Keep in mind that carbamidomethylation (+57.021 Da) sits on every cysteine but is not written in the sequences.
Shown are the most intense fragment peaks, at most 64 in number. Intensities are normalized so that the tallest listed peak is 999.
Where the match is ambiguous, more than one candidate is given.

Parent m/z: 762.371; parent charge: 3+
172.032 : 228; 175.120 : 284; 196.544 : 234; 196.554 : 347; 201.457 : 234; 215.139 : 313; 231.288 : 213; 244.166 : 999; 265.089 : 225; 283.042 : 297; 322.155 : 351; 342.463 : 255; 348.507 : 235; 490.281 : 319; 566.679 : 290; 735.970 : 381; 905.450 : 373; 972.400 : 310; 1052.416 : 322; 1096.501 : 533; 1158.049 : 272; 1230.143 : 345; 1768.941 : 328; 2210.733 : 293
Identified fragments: none
Best match: unassigned
Observed mass: 2284.091 Da

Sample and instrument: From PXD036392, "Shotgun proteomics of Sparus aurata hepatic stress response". The biological source of the sample is Sparus aurata. Proteins were cut into peptides with trypsin. Data were collected on Q Exactive.